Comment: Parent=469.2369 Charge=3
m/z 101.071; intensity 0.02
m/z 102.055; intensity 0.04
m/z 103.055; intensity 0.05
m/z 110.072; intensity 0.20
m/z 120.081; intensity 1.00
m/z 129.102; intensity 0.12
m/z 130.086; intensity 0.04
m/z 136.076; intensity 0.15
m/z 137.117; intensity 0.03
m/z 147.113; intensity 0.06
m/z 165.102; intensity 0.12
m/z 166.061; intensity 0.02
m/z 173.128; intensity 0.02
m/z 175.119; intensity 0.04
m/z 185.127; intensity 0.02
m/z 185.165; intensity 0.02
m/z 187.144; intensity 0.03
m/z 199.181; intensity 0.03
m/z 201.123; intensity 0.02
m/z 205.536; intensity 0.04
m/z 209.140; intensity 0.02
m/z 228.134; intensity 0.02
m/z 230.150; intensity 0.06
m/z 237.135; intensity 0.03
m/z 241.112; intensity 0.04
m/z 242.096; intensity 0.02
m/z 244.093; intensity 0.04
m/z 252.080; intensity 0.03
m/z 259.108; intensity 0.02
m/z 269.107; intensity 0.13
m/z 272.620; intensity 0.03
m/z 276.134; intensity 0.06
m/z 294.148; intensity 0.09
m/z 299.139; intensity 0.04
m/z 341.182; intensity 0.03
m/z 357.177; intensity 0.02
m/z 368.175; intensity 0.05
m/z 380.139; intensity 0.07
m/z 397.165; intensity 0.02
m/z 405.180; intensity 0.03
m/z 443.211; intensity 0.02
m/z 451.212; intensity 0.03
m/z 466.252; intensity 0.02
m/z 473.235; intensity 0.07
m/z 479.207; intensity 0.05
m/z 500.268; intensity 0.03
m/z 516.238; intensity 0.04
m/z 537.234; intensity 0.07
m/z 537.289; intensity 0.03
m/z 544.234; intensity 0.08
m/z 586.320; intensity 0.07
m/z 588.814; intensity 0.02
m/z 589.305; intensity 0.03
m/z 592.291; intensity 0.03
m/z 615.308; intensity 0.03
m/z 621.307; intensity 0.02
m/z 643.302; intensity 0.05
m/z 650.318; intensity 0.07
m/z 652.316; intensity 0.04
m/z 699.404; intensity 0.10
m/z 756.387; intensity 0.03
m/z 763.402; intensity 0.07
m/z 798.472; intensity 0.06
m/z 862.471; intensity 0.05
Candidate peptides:
1) FQMHVLLNEM[Oxidation]K [99%]
Modifications: oxidation on M10; Chemical formula: C62H100N16O17S2; Mass error: -0.4 ppm; Share of listed intensity explained: 74%; From protein: AMP deaminase 2 (AMPD2, Q01433); Position in protein: 332-342; Species: Homo sapiens; Precursor neutral mass: 1404.689 Da; Order taken from the database: F1-Q2, N8-E9
Peaks accounted for:
- y1, 147.113
- y2, 294.148
- y4, 537.234
- y5, 650.318
- y6, 763.402
- y7, 862.471
- y8 2+, 500.268
- b2, 276.134
- b4, 544.234
- b4 2+, 272.620
- b5, 643.302
- b6, 756.387
- y1-H2O, 129.102
- y1-NH3, 130.086
- y2-CH4SO, 230.150
- y3-H2O, 405.180
- y4-CH4SO, 473.235
- y5-CH4SO, 586.320
- y6-CH4SO, 699.404
- y7-CH4SO, 798.472
- y10-NH3 2+, 621.307
- b2-NH3, 259.108
- a4, 516.238
- a5, 615.308
- internal-HV-CO, 209.140
- internal-LN, 228.134
- internal-HV, 237.135
- internal-MH-CO, 241.112
- internal-NE, 244.093
- internal-MH, 269.107
- internal-LNE, 357.177
- internal-MHV, 368.175
- internal-QMH, 397.165
- immonium Q, 101.071
- immonium E, 102.055
- immonium H, 110.072
- immonium F, 120.081

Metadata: Taxonomy: Homo sapiens. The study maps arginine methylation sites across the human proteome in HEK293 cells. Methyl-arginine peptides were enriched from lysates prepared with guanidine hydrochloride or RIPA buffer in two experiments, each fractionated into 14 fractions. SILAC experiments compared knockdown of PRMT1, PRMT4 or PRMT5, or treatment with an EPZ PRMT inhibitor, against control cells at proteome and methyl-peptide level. Sample details: strain: HEK293; material: cells; method: SILAC labelling; fraction: 11. Proteolysis was carried out with trypsin. Fragmentation method: HCD.